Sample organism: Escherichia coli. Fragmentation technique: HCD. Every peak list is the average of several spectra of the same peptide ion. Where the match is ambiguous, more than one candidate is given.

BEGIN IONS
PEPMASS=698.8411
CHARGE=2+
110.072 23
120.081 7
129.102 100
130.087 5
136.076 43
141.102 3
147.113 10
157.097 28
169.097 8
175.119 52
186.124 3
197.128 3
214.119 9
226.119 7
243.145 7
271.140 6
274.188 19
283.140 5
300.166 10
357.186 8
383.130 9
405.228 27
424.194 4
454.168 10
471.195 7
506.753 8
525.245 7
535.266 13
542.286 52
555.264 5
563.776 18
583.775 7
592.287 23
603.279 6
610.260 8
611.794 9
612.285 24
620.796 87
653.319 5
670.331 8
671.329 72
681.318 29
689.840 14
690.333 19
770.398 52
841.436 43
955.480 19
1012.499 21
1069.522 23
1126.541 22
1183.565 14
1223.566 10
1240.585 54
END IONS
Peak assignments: 175.12 [y(1)] | 274.19 [y(2)] | 405.23 [y(3)] | 542.29 [y(4)] | 671.33 [y(5)] | 770.40 [y(6)] | 841.44 [y(7)] | 955.48 [y(8)] | 1012.50 [y(9)] | 506.75 [y(9)²⁺] | 1069.52 [y(10)] | 535.27 [y(10)²⁺] | 1126.54 [y(11)] | 563.78 [y(11)²⁺] | 1183.57 [y(12)] | 592.29 [y(12)²⁺] | 1240.59 [y(13)] | 620.80 [y(13)²⁺] | 670.33 [y(14)²⁺] | 157.10 [b(2)] | 214.12 [b(3)] | 271.14 [b(4)] | 653.32 [y(5)-H2O] | 555.26 [y(11)-NH3²⁺] | 583.78 [y(12)-NH3²⁺] | 1223.57 [y(13)-NH3] | 612.29 [y(13)-NH3²⁺] | 424.19 [b(7)-H2O] | 610.26 [b(9)-NH3] | 603.28 [b(14)-NH3²⁺] | 129.10 [a(2)] | 186.12 [a(3)] | 243.15 [a(4)] | 689.84 [parent-H2O²⁺] | 690.33 [parent-NH3²⁺] | 110.07 [Imm-H]
Ranked matches:
* GVGGGGGNAVEHMVR | near certain, 99%
Modifications: none
Elemental formula: C56H93N21O19S
Calculated mass: 1395.6677 Da
Share of listed intensity explained: 83%
Backbone bonds with an ion: 14 of 14
From protein: Cell division protein FtsZ (ftsZ, P0A9A6)
Location: 17-31